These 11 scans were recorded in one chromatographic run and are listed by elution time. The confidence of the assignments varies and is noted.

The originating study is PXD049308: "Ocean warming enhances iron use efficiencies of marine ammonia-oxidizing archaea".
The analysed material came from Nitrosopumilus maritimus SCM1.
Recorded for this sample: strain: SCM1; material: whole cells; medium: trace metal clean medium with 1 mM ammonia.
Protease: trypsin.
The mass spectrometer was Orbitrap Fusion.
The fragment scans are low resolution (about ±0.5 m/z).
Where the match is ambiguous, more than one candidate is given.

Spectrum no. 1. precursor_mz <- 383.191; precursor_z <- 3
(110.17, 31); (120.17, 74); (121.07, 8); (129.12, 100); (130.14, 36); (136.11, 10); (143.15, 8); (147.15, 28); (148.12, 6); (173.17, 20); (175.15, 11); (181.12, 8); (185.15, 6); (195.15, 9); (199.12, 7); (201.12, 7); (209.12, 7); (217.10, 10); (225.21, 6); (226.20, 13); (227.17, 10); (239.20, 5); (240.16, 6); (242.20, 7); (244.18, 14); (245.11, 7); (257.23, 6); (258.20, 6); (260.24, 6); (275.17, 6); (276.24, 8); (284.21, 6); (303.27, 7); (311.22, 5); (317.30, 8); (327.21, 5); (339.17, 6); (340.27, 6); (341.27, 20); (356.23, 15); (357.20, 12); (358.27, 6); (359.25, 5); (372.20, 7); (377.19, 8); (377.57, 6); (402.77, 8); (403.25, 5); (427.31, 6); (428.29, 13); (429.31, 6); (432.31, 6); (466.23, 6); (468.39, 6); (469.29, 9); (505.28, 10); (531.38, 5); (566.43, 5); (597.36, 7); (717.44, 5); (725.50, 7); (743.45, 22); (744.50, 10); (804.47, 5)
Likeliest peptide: DEVSGEVEKR 90%
Theoretical neutral mass: 1146.5517 Da
Peak annotations: 175.15: y1 | 217.10: a2 | 402.77: y7++ | 303.27: y2 | 432.31: y3 | 804.47: y7 | 531.38: y4 | 717.44: y6

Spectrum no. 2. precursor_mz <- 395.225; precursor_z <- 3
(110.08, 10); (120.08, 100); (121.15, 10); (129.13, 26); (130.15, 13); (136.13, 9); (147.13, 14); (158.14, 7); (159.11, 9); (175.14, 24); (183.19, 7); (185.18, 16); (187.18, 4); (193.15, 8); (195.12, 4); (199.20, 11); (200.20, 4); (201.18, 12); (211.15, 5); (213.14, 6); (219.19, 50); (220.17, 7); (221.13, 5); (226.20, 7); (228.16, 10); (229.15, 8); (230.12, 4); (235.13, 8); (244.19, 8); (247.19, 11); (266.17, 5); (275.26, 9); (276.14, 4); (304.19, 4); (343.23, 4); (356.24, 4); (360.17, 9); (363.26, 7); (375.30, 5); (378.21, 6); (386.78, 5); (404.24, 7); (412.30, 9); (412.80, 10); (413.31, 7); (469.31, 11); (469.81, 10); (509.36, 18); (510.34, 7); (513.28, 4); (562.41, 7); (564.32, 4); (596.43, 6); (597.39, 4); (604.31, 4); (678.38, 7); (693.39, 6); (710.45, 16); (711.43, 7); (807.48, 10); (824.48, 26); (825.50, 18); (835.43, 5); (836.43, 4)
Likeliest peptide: FVINNSPHKK 99%
Theoretical neutral mass: 1182.6509 Da
Peak annotations: 120.08: imm(F) | 219.19: a2 | 129.13: y1-H2O | 824.48: y7 | 509.36: y4 | 825.50: y7 M+1 | 710.45: y6 | 147.13: y1 | 469.31: y8++ | 247.19: b2 | 412.80: y7++ | 110.08: imm(H) | 807.48: y7-NH3 | 360.17: b3 | 275.26: y2 | 412.30: y3 | 510.34: y4 M+1 | 711.43: y6 M+1 | 596.43: y5 | 693.39: y6-NH3 | 386.78: b7++

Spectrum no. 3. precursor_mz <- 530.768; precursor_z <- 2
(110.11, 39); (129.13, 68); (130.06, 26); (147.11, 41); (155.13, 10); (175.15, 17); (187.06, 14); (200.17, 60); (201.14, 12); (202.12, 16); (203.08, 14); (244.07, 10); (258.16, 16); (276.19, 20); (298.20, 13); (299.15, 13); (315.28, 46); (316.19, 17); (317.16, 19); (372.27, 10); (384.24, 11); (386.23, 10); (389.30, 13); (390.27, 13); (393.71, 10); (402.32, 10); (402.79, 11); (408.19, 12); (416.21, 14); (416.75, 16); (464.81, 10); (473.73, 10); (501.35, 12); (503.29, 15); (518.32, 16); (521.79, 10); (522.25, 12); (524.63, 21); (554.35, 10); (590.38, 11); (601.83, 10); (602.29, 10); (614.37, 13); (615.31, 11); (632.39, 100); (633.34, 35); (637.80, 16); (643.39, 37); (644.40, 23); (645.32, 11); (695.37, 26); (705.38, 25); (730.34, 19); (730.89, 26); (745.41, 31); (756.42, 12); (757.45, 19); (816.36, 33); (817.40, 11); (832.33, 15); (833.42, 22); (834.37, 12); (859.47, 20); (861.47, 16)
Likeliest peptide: GGSNINEIEK 99%
Theoretical neutral mass: 1059.5197 Da
Peak annotations: 632.39: y5 | 129.13: y1-H2O | 147.11: y1 | 633.34: y5 M+1 | 745.41: y6 | 859.47: y7 | 276.19: y2 | 316.19: b4 | 258.16: y2-H2O | 518.32: y4 | 202.12: b3 | 298.20: b4-H2O | 614.37: y5-H2O | 389.30: y3 | 521.79: precursor-H2O++ | 372.27: y3-NH3 | 473.73: y8++

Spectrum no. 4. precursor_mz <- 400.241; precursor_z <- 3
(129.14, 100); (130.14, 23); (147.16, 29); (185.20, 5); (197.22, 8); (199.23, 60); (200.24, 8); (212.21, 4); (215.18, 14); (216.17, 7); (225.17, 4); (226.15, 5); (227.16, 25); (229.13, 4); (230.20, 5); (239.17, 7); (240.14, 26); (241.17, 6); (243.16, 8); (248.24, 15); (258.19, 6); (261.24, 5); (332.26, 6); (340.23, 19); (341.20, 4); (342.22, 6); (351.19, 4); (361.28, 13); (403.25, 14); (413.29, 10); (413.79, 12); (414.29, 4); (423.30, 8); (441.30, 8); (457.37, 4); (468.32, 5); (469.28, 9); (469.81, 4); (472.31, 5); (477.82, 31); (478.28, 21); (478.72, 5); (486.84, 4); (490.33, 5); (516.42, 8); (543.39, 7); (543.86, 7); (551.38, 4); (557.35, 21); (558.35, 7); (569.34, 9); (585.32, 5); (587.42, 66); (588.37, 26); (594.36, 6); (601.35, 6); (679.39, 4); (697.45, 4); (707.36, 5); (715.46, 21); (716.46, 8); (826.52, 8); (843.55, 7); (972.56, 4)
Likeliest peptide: LIEQKPELTK 99%
Theoretical neutral mass: 1197.6969 Da
Peak annotations: 129.14: y1-H2O | 587.42: y5 | 199.23: a2 | 477.82: y8-H2O++ | 147.16: y1 | 588.37: y5 M+1 | 227.16: b2 | 715.46: y6 | 248.24: y2 | 361.28: y3 | 413.29: y7-H2O++ | 569.34: y5-H2O | 716.46: y6 M+1 | 826.52: y7-NH3 | 543.39: y9++ | 843.55: y7 | 594.36: b5-H2O | 230.20: y2-H2O | 490.33: y4 | 472.31: y4-H2O | 486.84: y8++ | 697.45: y6-H2O | 972.56: y8

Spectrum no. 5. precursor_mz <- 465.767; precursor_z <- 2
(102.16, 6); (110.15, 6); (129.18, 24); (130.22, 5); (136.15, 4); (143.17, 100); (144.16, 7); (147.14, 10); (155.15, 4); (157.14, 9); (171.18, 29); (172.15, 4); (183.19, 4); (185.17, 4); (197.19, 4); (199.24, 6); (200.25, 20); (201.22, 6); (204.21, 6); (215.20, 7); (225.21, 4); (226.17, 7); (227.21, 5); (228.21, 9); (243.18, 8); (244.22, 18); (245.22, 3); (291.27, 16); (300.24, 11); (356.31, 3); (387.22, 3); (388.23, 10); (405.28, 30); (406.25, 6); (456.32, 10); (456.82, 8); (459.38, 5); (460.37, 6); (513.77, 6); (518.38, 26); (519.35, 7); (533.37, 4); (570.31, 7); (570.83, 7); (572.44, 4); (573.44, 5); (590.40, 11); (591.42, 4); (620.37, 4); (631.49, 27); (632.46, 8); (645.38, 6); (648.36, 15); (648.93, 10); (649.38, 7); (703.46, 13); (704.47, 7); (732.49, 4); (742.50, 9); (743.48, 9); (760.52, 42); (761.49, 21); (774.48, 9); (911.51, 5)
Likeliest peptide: GIELINSGK 99%
Theoretical neutral mass: 929.5182 Da
Peak annotations: 143.17: a2 | 760.52: y7 | 405.28: y4 | 171.18: b2 | 631.49: y6 | 518.38: y5 | 129.18: y1-H2O | 761.49: y7 M+1 | 291.27: y3 | 300.24: b3 | 388.23: y4-NH3 | 147.14: y1 | 742.50: y7-H2O | 632.46: y6 M+1 | 456.82: precursor-H2O++ | 519.35: y5 M+1 | 406.25: y4 M+1 | 204.21: y2 | 387.22: y4-H2O

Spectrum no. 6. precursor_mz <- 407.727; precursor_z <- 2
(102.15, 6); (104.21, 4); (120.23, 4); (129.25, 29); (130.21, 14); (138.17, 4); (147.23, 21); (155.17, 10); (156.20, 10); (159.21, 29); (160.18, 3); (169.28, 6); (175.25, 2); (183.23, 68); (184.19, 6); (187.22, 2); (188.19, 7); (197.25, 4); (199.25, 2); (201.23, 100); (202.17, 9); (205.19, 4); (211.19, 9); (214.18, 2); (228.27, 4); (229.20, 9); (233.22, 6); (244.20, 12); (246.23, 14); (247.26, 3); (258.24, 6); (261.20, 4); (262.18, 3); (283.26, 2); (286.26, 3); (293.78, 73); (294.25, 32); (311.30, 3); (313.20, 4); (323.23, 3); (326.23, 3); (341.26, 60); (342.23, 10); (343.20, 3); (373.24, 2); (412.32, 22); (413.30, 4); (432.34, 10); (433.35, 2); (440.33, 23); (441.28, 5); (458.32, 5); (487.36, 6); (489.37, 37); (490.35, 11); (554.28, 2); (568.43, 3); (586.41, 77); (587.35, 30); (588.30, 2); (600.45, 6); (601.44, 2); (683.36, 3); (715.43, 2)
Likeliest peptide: KFASSFK 50%
Peak annotations: 294.25: y2 | 129.25: y1-H2O | 147.23: y1 | 258.24: b2-H2O | 120.23: imm(F)

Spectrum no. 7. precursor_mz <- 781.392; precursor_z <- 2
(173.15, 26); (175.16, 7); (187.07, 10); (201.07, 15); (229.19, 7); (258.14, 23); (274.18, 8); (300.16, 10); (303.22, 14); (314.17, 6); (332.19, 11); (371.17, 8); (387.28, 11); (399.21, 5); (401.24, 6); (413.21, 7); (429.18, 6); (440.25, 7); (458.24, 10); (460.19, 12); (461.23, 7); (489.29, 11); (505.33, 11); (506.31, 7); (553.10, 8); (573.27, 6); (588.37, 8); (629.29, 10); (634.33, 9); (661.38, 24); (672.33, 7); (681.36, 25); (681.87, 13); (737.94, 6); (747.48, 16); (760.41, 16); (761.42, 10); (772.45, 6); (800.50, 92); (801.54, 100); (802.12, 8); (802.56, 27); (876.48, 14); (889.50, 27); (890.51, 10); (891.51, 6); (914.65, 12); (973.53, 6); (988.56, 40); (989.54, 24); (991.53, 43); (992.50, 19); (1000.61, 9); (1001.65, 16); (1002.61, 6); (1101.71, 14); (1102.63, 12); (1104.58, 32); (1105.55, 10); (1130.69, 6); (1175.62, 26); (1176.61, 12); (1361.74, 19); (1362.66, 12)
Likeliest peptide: SLGEALDELESDRK 99%
Theoretical neutral mass: 1560.7631 Da
Peak annotations: 991.53: y8 | 1104.58: y9 | 1175.62: y10 | 173.15: a2 | 681.36: y12++ | 258.14: b3 | 992.50: y8 M+1 | 1361.74: y12 | 747.48: y6 | 201.07: b2 | 876.48: y7 | 303.22: y2 | 1362.66: y12 M+1 | 1176.61: y10 M+1 | 387.28: b4 | 505.33: y4 | 1105.55: y9 M+1 | 458.24: b5 | 634.33: y5 | 588.37: y10++ | 553.10: y9++ | 440.25: b5-H2O | 672.33: y12-H2O++ | 401.24: y3-NH3 | 772.45: precursor-H2O++ | 737.94: y13++ | 973.53: y8-H2O

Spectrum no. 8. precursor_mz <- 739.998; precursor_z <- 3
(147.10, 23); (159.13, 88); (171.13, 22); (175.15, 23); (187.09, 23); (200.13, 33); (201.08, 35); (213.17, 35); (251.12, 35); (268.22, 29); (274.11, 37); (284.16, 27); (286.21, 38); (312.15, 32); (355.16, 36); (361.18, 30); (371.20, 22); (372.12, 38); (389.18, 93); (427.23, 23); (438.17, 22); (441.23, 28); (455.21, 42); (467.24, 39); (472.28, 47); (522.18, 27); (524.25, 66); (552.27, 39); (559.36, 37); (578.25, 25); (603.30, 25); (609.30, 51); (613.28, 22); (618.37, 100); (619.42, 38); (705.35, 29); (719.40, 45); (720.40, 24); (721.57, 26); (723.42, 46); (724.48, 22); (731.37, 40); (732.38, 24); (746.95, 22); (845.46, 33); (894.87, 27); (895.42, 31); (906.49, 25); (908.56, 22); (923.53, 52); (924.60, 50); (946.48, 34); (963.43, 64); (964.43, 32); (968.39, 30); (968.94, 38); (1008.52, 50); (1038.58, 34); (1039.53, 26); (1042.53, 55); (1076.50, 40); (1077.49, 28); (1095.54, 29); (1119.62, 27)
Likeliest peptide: ENNEDLAQEVINTDDEVDR 60%
Peak annotations: 389.18: y3 | 963.43: y8 | 1076.50: y9 | 964.43: y8 M+1 | 1077.49: y9 M+1 | 522.18: b9++ | 906.49: b16-H2O++ | 175.15: y1 | 371.20: y3-H2O

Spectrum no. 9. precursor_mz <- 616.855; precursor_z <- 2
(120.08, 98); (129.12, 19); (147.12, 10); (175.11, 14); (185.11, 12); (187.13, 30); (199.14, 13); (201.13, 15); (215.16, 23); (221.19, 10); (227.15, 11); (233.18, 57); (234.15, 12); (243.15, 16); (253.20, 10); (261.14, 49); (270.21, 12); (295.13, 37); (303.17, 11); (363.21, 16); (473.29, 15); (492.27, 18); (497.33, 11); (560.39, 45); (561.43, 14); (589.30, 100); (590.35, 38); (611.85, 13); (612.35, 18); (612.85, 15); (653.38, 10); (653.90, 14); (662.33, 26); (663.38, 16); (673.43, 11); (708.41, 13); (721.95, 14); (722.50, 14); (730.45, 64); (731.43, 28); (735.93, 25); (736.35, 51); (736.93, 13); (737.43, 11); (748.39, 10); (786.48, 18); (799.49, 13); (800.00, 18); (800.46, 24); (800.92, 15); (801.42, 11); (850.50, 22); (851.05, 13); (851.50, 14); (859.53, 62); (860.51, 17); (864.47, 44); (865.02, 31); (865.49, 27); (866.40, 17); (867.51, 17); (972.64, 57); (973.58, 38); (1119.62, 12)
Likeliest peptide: IFLEGLSGIGAR 99%
Theoretical neutral mass: 1231.6925 Da
Peak annotations: 120.08: imm(F) | 730.45: y8 | 859.53: y9 | 972.64: y10 | 233.18: a2 | 261.14: b2 | 560.39: y6 or b5 | 973.58: y10 M+1 | 731.43: y8 M+1 | 860.51: y9 M+1 | 243.15: b2-H2O | 473.29: y5 | 175.11: y1 | 799.49: b8-H2O | 1119.62: y11 | 673.43: y7 or b6 | 303.17: y3

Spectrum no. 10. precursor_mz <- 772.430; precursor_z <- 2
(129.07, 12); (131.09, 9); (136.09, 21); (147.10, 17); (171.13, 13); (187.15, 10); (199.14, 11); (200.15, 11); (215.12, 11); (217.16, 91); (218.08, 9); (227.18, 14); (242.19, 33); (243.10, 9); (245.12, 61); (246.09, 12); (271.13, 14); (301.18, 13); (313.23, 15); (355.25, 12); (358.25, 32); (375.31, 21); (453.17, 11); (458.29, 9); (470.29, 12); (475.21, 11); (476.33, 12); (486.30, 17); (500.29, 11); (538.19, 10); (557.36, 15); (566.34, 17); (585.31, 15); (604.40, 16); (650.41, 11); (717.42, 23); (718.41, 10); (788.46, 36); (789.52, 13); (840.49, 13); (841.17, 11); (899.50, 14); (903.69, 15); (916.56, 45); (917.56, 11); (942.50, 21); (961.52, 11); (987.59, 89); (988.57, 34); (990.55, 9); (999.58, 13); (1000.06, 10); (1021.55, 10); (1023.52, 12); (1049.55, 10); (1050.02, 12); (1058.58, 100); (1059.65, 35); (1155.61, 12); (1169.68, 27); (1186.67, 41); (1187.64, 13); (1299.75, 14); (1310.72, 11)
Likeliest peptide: MLLQAAQALEQTVK 99%
Theoretical neutral mass: 1542.8440 Da
Peak annotations: 1058.58: y10 | 217.16: a2 | 987.59: y9 | 245.12: b2 | 916.56: y8 | 1186.67: y11 | 788.46: y7 | 1059.65: y10 M+1 | 988.57: y9 M+1 | 358.25: b3 | 1169.68: y11-NH3 or a11 | 717.42: y6 | 147.10: y1 | 486.30: b4 | 604.40: y5 | 557.36: b5 | 1299.75: y12 | 899.50: y8-NH3 | 227.18: b2-H2O | 789.52: y7 M+1 | 1187.64: y11 M+1 | 129.07: y1-H2O | 917.56: y8 M+1 | 475.21: y4 | 650.41: y12++ | 718.41: y6 M+1 | 458.29: a4 or y4-NH3

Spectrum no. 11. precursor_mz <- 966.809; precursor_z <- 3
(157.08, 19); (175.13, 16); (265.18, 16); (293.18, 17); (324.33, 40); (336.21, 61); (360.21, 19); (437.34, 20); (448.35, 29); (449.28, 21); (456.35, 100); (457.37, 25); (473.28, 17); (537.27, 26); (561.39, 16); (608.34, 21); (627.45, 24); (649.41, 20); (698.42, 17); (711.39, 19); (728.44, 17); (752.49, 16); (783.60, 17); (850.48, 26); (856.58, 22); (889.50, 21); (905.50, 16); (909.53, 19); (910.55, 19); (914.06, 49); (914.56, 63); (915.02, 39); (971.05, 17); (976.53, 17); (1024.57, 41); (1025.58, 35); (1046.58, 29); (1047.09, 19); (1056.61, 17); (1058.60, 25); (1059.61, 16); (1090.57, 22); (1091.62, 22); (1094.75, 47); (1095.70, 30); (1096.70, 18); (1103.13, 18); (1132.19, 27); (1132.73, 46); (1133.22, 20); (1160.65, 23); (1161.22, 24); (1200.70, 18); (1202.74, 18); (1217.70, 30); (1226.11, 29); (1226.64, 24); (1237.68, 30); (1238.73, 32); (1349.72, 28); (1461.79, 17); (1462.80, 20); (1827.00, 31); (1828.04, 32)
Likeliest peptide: DGYIMDIGQKPNSLDNIDGQYIGLMK 90%
Theoretical neutral mass: 2897.3939 Da
Peak annotations: 336.21: b3 | 1024.57: y9 | 448.35: y4 | 1349.72: y12-NH3 | 889.50: y16++ | 1462.80: y13-NH3 | 909.53: y8 | 1200.70: b11-H2O | 976.53: b9-NH3 | 1461.79: y13-H2O | 561.39: y5